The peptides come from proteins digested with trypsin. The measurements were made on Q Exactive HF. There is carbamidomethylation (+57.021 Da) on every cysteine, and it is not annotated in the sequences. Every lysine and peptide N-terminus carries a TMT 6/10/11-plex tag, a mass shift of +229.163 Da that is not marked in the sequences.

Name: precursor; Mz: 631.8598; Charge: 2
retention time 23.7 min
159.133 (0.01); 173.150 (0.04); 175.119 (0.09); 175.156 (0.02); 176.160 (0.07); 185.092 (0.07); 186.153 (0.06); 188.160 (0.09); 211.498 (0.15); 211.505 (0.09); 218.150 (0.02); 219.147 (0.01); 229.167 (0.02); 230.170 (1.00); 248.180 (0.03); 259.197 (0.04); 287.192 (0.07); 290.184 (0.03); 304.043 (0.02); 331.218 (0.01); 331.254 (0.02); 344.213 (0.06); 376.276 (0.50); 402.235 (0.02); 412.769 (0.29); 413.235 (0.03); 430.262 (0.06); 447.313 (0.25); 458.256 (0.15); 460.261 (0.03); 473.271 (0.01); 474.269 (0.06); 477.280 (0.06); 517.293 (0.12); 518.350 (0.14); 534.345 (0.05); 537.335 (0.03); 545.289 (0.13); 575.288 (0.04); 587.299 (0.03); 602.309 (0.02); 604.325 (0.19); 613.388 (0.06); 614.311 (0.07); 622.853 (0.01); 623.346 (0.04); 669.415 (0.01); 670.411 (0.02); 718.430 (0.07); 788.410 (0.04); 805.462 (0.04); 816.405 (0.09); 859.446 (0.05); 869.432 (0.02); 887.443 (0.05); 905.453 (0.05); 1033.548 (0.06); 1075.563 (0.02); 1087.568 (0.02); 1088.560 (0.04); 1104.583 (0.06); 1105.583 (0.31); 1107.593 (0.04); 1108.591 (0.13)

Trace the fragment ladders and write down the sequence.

Precursor: m/z 631.8598; charge: 2+; neutral mass: 1261.705 Da.

With water plus a proton (19.018) as the starting point, the y ladder from the C-terminus reads:
y1 376.276: +357.258 = K(+229.16)
y2 447.313: +71.037 = A
y3 534.345: +87.032 = S
y5 718.430: +184.085 = tentatively P + S, order unknown
y6 805.462: +87.032 = S
Spacing between the final y ion and MH+: 457.25 = tentatively M + P, or N + N, after taking off the terminal +229.16, order unknown

b ladder as read from the N-terminus, with a proton (1.007) as the base:
b1 287.192: +286.185 = G with the terminal +229.16
b2 344.213: +57.021 = G
b3 458.256: +114.043 = N
b4 545.289: +87.033 = S
b 816.405: +271.116 = tentatively D + R, order unknown
b 887.443: +71.038 = A
Last b ion to MH+ minus water: 357.26 = K(+229.16)

Sequence with mass gaps: GGNS[184.085]SAK.

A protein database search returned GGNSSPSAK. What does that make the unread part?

184.085: SP, 184.085 by calculation
Peptide mass: 1261.703 Da (calculated).

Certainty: 99%
Fragment annotation: cleaved tag = 230.170; y1 = 376.276; y2 = 447.313; b3 = 458.256; b4 = 545.289; a4 = 517.293; b7 = 816.405; y5 = 718.430; b1 = 287.192; b5-H2O = 614.311; b2 = 344.213; a3 = 430.262; y4-H2O = 613.388; y3 = 534.345; a8 = 859.446; b8 = 887.443; a7 = 788.410; precursor-NH3++ = 623.346; y6 = 805.462; a1 = 259.197; y7++ = 460.261; b8-H2O = 869.432; precursor-H2O++ = 622.853